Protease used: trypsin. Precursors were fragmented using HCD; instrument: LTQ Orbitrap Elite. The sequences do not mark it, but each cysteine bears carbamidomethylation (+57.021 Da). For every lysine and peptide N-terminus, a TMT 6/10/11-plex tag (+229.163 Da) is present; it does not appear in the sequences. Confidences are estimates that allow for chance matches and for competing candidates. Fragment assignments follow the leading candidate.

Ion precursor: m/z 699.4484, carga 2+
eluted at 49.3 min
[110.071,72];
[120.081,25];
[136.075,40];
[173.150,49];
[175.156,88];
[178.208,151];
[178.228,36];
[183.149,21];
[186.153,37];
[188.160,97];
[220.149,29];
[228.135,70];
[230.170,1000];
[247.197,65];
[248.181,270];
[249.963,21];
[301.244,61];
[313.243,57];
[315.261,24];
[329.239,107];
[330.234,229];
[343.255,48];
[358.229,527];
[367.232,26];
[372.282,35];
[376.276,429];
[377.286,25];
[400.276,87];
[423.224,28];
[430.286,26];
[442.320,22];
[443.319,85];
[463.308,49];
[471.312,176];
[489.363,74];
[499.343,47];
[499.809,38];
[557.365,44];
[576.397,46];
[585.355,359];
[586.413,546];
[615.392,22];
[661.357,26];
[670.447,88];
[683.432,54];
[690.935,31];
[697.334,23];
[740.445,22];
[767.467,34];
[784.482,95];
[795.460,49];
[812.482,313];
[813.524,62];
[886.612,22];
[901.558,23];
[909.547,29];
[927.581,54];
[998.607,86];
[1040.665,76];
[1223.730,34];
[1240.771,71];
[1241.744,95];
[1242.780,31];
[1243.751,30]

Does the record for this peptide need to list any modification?
No, none.

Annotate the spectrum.
y1 +K = 376.276; y2 +L = 489.363; y3 +P = 586.413; y6 +NLN = 927.581; y7 +I = 1040.665; b1 +Q = 358.229; b2 +I = 471.312; b3 +N = 585.355; b5 +LN = 812.482; y4-NH3 = 683.432; b5-NH3 = 795.460; a1 = 330.234; a2 = 443.319; a3 = 557.365; a5 = 784.482; precursor-NH3++ = 690.935; internal IN = 228.135; cleaved tag = 230.170

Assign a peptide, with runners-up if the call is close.
QINLNPLK - high, 99%